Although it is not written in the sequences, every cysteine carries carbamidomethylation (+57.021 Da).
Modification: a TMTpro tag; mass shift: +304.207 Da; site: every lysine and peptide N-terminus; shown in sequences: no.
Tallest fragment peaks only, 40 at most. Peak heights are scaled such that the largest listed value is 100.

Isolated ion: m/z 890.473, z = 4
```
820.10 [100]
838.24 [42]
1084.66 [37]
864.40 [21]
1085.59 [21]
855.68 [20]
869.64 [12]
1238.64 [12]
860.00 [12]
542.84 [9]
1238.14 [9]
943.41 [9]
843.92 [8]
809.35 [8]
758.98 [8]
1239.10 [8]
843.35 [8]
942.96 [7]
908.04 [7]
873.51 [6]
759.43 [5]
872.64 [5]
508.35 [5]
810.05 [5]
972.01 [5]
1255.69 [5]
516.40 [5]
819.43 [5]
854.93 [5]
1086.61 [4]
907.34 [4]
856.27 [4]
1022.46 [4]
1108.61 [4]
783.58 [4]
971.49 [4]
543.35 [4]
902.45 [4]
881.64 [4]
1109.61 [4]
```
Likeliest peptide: AQDYVNLFDDEAAGAGTKPGFFQGK [99%]
Molecular formula: C143[13C]21H247N33[15N]6O48
Matched intensity: 51%
Bond coverage: 12 of 24
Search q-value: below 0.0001
Protein match: Alpha-1,2-mannosidase (KY5_6162c, A0A291QH95)
Protein positions: 881-905
Precursor neutral mass: 3557.863 Da
Interpreted peaks: y2 at 508.35, y7 2+ at 542.84, y8 2+ at 758.98, y4 at 783.58, y9 2+ at 809.35, y10 2+ at 838.24, b12 2+ at 843.35, y19 3+ at 855.68, b5-NH3 at 864.40, y11 2+ at 873.51, b5 at 881.64, b14 2+ at 907.34, b15 2+ at 943.41, b16 2+ at 971.49, y7 at 1084.66, y7 13C at 1085.59, b7 at 1108.61, b7 13C at 1109.61, b18 2+ at 1238.14, b8 at 1255.69

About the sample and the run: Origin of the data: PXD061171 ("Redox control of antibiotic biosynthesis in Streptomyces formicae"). Organism of origin: Streptomyces formicae. Recorded for this sample: material: whole-cell biomass; medium: SFM agar; time: 5 days growth. For digestion, trypsin was used. Fragmentation: CID; instrument: Orbitrap Eclipse. Fragment tolerance: 0.5 m/z.